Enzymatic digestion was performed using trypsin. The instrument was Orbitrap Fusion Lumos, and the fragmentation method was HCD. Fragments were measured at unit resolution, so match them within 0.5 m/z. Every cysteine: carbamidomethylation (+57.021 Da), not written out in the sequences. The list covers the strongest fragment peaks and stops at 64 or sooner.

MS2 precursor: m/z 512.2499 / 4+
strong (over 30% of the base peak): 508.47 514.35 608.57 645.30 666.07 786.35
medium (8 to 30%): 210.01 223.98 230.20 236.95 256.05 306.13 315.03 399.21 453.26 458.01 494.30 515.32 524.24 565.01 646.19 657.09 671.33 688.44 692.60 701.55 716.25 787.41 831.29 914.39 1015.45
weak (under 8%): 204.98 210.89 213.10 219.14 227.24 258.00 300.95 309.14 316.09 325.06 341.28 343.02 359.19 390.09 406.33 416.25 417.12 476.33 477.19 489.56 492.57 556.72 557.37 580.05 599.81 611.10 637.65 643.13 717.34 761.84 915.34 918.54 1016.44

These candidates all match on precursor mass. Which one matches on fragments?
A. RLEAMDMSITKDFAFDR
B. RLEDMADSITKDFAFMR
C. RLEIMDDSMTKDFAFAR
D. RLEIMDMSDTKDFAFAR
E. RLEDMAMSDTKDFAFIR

Candidate B. The b and y ions that match come to 9 for A, 25 for B, 5 for C, 5 for D and 9 for E.

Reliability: 99%
Interpreted peaks:
227.24 → y3^2
306.13 → y2
399.21 → b3
416.25 → b7^2
453.26 → y3
514.35 → b4
515.32 → b4+i
524.24 → y4
565.01 → y9^2
608.57 → y10^2
645.30 → b5
646.19 → b5+i
666.07 → y11^2
671.33 → y5
688.44 → b12^2
701.55 → y12^2
716.25 → b6
717.34 → b6+i
761.84 → b13^2
786.35 → y6
787.41 → y6+i
831.29 → b7
914.39 → y7
915.34 → y7+i
1015.45 → y8
1016.44 → y8+i